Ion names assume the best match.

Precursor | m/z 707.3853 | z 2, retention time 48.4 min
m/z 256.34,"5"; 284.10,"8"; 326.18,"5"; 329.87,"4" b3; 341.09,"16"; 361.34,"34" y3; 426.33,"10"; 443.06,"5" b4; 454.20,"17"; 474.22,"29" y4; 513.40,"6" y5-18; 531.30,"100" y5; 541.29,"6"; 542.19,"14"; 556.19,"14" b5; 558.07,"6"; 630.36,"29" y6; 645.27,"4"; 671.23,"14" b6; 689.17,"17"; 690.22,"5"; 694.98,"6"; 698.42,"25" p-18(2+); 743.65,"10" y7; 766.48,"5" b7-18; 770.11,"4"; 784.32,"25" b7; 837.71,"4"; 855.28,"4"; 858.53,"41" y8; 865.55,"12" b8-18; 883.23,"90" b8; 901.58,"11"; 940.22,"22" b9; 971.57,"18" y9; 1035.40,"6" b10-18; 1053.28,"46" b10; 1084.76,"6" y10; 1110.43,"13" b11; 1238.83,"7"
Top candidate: AEELLDLVGLGER
P(correct): 0.99
PTMs: none
Formula: C61H104N16O22
Calculated mass: 1412.7511 Da
Error: +3.5 ppm
Bond coverage: 9 of 12
From protein: Methionine import ATP-binding protein MetN (metN_1, A0A136WHD5)
Protein's organism: Anaerotignum neopropionicum
Residues the ladder does not order: A1-E3, E12-R13

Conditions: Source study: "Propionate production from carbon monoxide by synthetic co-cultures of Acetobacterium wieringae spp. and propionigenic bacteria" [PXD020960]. Species listed for the study: Acetobacterium wieringae and Anaerotignum neopropionicum DSM 3847. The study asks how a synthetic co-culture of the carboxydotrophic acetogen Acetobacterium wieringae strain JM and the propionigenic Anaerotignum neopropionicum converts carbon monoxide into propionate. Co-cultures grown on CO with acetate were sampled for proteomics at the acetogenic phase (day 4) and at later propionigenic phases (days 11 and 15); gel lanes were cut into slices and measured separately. Experimental condition: strain: Acetobacterium wieringae strain JM + Anaerotignum neopropionicum DSM 3847; material: cell pellet; treatment: carbon monoxide with 20 mM acetate; medium: basal medium with 1 mM formate, 0.1 g/L yeast extract, 20 mM acetate, CO/N2/CO2 (50:30:20) headspace; time: day 15; extract: SDS lysate, in-gel trypsin digest; fraction: gel slice 3. Protease: trypsin. Measured on LTQ Orbitrap (CID). Fragment m/z values are accurate only to about 0.5.